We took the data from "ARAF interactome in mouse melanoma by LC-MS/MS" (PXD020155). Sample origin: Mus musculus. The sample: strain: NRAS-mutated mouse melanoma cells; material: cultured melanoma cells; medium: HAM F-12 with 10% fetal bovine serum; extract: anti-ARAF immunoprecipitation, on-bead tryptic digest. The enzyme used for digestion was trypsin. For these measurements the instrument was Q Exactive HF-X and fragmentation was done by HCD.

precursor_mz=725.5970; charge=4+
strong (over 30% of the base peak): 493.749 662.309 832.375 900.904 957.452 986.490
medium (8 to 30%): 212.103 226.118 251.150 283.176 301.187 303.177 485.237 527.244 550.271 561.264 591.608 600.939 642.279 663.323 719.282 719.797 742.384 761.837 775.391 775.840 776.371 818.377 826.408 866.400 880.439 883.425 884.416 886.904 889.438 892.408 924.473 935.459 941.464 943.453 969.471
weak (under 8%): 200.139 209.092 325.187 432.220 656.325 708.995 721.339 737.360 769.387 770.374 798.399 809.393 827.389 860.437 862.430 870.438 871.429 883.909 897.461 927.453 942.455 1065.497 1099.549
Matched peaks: y2 = 303.177, y3 = 432.220, y4 = 561.264, y5 = 662.309, y6 = 775.391, y7 = 889.438, y8 = 986.490, y8++ = 493.749, b11++ = 719.282, b12++ = 775.840, b13++ = 832.375, b14++ = 900.904, b14+++ = 600.939, b15++ = 957.452, b17+++ = 708.995, b21+++ = 866.400, y7-H2O = 871.429, y8-NH3 = 969.471, y8-NH3++ = 485.237, b8-H2O = 942.455, p-NH3++++ = 721.339, internal PN = 212.103, internal LH = 251.150, internal LPN = 325.187
Peptide matches:
1. FNKEQQNAFYEILHLPNLTEEQR, carrying a calcium ion in place of two protons (+37.947 Da) at an undetermined site - 90%
Protein: Immunoglobulin G-binding protein A (spa, P38507)
Position in protein: 274-296
Organism: Staphylococcus aureus